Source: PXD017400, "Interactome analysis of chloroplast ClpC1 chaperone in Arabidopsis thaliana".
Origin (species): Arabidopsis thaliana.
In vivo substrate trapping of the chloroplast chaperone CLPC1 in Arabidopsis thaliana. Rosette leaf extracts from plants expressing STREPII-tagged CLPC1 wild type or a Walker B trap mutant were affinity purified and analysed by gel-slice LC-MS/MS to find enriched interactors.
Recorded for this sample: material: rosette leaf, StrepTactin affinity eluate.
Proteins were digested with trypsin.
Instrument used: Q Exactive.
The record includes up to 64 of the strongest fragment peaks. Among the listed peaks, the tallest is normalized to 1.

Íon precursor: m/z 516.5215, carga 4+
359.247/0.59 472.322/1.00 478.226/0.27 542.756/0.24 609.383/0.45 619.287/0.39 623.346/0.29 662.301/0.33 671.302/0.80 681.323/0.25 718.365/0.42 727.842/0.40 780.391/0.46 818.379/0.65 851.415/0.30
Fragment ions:
m/z 359.247: y(3) +ALR
m/z 472.322: y(4) +I
m/z 609.383: y(5) +H
m/z 623.346: y(12)++
m/z 619.287: b(5)
m/z 818.379: b(7) +QA
m/z 478.226: b(8)++ +H
m/z 671.302: b(13)++
m/z 727.842: b(14)++ +I
m/z 662.301: b(13)-H2O++
Peptide: RFDAEQAHGANSGIHIALR (0.90)
Calculated monoisotopic mass: 2062.0457 Da; Precursor neutral mass: 2062.057 Da; Order not fixed by the main ion series: R1-E5, Q6-A7, G9-G13, A17-R19